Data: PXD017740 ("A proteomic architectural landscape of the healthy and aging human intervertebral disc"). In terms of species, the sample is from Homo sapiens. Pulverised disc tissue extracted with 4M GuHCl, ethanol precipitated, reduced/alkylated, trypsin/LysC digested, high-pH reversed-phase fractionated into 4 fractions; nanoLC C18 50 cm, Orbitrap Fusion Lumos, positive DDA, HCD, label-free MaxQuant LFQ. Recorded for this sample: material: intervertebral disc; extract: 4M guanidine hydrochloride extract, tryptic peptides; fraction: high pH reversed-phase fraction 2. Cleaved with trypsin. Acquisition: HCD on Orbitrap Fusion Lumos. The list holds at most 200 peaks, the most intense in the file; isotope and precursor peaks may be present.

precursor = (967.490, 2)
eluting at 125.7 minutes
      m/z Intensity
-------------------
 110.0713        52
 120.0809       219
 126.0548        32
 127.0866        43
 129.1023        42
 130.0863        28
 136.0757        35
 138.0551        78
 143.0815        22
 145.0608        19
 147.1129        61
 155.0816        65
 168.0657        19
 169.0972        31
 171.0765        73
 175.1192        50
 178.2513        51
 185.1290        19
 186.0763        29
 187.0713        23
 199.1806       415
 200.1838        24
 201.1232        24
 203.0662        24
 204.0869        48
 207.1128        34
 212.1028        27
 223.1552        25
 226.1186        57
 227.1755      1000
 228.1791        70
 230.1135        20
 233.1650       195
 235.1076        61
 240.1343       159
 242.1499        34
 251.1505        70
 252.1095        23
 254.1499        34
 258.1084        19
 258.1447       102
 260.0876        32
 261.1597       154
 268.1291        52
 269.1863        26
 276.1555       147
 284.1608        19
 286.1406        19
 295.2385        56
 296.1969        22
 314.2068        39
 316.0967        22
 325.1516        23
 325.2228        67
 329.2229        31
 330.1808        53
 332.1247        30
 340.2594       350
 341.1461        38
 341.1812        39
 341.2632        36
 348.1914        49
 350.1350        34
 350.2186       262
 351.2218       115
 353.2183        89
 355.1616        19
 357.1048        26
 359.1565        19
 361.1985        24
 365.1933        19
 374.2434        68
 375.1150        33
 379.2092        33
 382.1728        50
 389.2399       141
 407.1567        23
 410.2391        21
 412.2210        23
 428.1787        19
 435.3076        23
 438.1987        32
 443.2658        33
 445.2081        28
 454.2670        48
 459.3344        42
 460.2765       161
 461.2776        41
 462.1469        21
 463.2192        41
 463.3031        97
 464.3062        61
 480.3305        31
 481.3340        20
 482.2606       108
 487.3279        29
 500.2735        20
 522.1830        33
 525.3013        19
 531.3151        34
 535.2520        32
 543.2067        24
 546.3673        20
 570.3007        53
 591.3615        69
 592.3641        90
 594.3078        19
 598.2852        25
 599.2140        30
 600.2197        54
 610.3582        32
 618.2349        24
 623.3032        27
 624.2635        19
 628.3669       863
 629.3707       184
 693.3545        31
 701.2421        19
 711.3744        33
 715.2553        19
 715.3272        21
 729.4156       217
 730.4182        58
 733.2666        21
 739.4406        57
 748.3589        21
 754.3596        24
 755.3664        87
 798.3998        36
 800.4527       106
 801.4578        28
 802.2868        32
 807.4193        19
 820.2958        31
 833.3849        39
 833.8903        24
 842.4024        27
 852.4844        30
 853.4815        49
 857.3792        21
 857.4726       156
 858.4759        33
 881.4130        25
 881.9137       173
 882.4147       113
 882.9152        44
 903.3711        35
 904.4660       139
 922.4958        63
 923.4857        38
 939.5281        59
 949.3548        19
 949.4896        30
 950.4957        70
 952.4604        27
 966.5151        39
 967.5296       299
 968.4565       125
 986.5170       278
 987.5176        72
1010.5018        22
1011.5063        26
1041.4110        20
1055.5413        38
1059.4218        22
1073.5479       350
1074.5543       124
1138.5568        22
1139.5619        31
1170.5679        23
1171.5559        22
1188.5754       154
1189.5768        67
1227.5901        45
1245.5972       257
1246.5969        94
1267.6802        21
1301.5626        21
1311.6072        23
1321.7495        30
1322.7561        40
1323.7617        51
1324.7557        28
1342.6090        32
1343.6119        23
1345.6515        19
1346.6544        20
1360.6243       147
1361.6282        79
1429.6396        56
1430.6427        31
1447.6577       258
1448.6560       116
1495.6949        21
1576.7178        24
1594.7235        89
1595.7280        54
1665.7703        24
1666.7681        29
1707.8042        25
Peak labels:
ion	m/z
imm F	120.0809
y1-H2O	129.1023
y1-NH3	130.0863
internal AA	143.0815
y1	147.1129
internal PA	169.0972
internal AI	185.1290
internal Q(+0.98)G	187.0713
a2	199.1806
a2 iso1	200.1838
internal SD	203.0662
internal FS-CO	207.1128
internal GAT-H2O	212.1028
b2	227.1755
b2 iso1	228.1791
internal GAT	230.1135
internal LF-CO	233.1650
internal FS	235.1076
internal PAA	240.1343
internal Q(+0.98)GA	258.1084
y2-H2O	258.1447
internal SDG	260.0876
internal LF	261.1597
y2	276.1555
internal LFS-H2O	330.1808
internal FSD-H2O	332.1247
b3	340.2594
internal ATPA	341.1812
b3 iso1	341.2632
internal LFS	348.1914
internal FSD	350.1350
internal PAAI	353.2183
internal Q(+0.98)GAT	359.1565
internal LLF	374.2434
internal SDGN(+0.98)	375.1150
y3	389.2399
internal FSDG	407.1567
a4	459.3344
y4	460.2765
internal LLFS	461.2776
internal LFSD	463.2192
internal PAAIE	482.2606
b4	487.3279
y5	531.3151
y6-H2O	610.3582
y13^2+	623.3032
y6	628.3669
y6 iso1	629.3707
y15-H2O^2+	715.3272
y7	729.4156
y7 iso1	730.4182
y8	800.4527
y8 iso1	801.4578
y9	857.4726
y9 iso1	858.4759
y10	986.5170
y10 iso1	987.5176
y11-H2O	1055.5413
y11	1073.5479
y11 iso1	1074.5543
y12-H2O	1170.5679
y12-NH3	1171.5559
y12	1188.5754
y12 iso1	1189.5768
y13-H2O	1227.5901
y13	1245.5972
y13 iso1	1246.5969
y14-H2O	1342.6090
y14-H2O iso1	1343.6119
y14	1360.6243
y14 iso1	1361.6282
y15-H2O	1429.6396
y15-H2O iso1	1430.6427
y15	1447.6577
y15 iso1	1448.6560
y16-H2O	1576.7178
y16	1594.7235
y16 iso1	1595.7280
y17	1707.8042
Suggested sequence: LLLFSDGN(+0.98)SQ(+0.98)GATPAAIEK (secure, 99%)
PTMs: deamidation on N8 and deamidation on Q10
Monoisotopic mass: 1932.9680 Da
Matched intensity: 62%
Organism: Homo sapiens
Measured neutral mass: 1932.965 Da
Order taken from the database: none